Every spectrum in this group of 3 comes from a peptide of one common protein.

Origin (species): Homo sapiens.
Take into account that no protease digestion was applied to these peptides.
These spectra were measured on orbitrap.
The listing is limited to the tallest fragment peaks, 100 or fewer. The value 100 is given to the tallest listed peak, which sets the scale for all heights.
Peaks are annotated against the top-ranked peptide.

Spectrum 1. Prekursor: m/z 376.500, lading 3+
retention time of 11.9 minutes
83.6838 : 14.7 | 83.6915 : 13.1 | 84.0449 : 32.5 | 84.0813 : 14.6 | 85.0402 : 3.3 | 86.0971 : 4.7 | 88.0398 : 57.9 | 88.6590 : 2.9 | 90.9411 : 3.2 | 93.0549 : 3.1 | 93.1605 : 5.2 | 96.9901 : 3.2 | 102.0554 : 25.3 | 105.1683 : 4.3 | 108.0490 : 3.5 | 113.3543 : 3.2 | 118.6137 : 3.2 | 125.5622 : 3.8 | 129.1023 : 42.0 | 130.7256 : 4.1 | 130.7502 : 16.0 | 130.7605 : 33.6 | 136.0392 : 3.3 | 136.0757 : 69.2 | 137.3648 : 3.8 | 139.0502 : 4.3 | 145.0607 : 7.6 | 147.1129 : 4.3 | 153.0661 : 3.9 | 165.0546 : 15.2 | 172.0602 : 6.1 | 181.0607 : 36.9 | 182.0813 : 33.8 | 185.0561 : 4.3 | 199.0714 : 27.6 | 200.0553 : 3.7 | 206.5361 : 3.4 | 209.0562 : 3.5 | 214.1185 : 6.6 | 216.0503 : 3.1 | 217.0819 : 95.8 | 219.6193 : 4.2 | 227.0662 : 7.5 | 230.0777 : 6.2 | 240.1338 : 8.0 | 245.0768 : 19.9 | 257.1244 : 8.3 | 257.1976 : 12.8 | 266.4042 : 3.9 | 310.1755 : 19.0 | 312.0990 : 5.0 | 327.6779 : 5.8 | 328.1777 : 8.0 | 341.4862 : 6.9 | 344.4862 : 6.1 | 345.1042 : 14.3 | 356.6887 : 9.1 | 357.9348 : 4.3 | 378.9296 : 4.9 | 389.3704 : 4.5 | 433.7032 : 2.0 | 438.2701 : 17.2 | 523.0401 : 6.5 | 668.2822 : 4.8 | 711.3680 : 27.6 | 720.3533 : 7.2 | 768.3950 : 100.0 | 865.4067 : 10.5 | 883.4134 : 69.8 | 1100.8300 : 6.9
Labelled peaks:
182.0813 → y1
310.1755 → y2
438.2701 → y3
327.6779 → y5++
711.3680 → y6
768.3950 → y7
883.4134 → y8
245.0768 → b2
865.4067 → y8-H2O
433.7032 → y8-NH3++
227.0662 → b2-H2O
88.0398 → a1
217.0819 → a2
145.0607 → internal-GS
230.0777 → internal-DGG
257.1976 → internal-KK
84.0449 → Imm-E-H2O
84.0813 → Imm-K-NH3
102.0554 → Imm-E
136.0757 → Imm-Y
Best candidate: DEDGGSEKKY
Match confidence: 0.99
Next best: none

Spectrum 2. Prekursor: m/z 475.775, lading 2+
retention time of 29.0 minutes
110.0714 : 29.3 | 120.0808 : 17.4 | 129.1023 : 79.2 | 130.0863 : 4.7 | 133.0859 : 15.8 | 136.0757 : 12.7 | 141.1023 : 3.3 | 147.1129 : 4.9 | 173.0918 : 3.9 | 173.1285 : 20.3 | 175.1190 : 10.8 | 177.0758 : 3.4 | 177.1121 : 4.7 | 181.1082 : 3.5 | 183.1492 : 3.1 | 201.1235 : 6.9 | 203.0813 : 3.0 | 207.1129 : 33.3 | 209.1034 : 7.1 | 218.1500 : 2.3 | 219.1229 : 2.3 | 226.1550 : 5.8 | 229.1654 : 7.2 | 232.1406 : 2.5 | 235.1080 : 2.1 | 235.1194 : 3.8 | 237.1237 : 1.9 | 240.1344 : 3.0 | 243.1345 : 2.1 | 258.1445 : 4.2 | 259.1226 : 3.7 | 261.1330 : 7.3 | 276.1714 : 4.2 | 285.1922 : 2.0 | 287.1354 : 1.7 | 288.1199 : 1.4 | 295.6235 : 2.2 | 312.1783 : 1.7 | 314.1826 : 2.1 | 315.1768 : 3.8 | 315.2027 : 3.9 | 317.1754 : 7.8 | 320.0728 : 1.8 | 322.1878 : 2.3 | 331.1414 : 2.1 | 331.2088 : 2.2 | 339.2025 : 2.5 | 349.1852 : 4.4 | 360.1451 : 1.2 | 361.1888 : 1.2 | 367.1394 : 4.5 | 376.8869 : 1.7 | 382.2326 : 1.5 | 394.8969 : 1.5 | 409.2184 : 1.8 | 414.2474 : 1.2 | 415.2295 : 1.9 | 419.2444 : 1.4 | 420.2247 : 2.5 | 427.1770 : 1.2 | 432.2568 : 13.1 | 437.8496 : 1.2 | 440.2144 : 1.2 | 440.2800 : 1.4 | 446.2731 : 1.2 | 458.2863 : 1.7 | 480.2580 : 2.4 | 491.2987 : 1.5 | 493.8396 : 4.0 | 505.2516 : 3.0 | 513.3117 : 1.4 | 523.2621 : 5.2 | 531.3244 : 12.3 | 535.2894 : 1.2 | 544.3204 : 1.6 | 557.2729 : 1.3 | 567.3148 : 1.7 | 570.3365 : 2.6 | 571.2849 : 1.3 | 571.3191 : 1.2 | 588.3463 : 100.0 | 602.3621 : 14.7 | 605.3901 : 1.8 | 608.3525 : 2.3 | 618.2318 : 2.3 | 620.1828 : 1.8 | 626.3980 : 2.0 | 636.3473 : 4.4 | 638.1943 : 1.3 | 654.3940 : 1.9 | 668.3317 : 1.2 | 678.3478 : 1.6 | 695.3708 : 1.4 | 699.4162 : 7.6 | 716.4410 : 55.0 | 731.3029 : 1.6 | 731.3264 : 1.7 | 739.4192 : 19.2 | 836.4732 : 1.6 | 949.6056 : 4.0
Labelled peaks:
175.1190 → y1
232.1406 → y2
331.2088 → y3
432.2568 → y4
531.3244 → y5
588.3463 → y6
716.4410 → y7
235.1080 → b2
420.2247 → b4
314.1826 → y3-NH3
414.2474 → y4-H2O
415.2295 → y4-NH3
513.3117 → y5-H2O
570.3365 → y6-H2O
571.3191 → y6-NH3
699.4162 → y7-NH3
207.1129 → a2
173.1285 → internal-VT-CO
201.1235 → internal-VT
240.1344 → internal-GVT-H2O
258.1445 → internal-GVT
276.1714 → internal-FK
285.1922 → internal-KGV
120.0808 → Imm-F
Best candidate: SFKGVTVGR
Match confidence: 0.99
Next best: none

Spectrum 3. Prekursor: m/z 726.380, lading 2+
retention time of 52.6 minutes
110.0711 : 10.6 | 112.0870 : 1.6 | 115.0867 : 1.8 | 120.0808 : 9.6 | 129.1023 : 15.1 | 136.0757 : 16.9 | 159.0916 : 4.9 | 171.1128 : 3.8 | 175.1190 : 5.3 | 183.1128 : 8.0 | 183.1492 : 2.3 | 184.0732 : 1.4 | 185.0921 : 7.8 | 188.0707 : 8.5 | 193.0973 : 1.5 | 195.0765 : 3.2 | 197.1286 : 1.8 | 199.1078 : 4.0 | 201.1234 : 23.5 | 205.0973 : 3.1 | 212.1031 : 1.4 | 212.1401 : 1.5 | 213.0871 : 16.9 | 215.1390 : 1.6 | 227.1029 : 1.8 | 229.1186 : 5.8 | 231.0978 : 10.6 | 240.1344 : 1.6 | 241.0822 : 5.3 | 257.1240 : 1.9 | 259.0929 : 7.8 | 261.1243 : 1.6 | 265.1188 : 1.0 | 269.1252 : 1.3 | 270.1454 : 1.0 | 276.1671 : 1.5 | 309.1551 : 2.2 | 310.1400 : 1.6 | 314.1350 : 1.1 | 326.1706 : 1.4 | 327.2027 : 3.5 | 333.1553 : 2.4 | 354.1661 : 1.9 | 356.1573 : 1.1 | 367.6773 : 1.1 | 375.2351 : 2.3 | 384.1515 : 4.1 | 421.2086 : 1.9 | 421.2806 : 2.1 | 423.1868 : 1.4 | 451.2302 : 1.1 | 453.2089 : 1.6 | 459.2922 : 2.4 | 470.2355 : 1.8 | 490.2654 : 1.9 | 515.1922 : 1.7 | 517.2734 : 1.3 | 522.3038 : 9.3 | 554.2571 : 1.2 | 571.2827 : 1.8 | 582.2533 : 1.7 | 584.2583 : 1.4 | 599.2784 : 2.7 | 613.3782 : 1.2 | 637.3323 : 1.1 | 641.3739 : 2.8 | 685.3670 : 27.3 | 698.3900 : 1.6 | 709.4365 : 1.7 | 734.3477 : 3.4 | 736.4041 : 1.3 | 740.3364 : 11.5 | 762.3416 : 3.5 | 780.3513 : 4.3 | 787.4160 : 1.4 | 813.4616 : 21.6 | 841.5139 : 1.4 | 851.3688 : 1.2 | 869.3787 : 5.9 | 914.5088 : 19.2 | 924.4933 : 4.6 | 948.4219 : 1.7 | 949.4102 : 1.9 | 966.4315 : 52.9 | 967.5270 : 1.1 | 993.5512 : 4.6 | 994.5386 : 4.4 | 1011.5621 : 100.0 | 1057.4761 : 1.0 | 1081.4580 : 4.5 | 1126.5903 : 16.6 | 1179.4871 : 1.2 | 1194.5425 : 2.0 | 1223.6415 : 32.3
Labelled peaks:
175.1190 → y1
276.1671 → y2
375.2351 → y3
522.3038 → y4
685.3670 → y5
813.4616 → y6
914.5088 → y7
1011.5621 → y8
1126.5903 → y9
1223.6415 → y10
229.1186 → b2
326.1706 → b3
993.5512 → y8-H2O
994.5386 → y8-NH3
423.1868 → b4-H2O
201.1234 → a2
171.1128 → internal-PT-CO
185.0921 → internal-PD-CO
197.1286 → internal-VP
199.1078 → internal-PT
213.0871 → internal-PD
310.1400 → internal-PDP
314.1350 → internal-DPT
327.2027 → internal-PTK
490.2654 → internal-PTKY
637.3323 → internal-PTKYF
736.4041 → internal-PTKYFV
112.0870 → Imm-R-NH3
120.0808 → Imm-F
136.0757 → Imm-Y
Best candidate: EVPDPTKYFVTR
Match confidence: 0.99
Next best: none
Apparently also in the isolation window: EELDPESREYW, 2+, precursor 726.82. Ions: y1 205.0973, b2 259.0929, b5 584.2583, y5 740.3364, y6 869.3787, y7 966.4315, y8 1081.4580, y9 1194.5425

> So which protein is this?
Lysine-specific histone demethylase 2 (KDM1B, Q8NB78).

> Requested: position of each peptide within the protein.
DEDGGSEKKY (41-50), SFKGVTVGR (426-434), EVPDPTKYFVTR (745-756).

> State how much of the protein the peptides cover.
Coverage: 31 of 822 residues, 4%.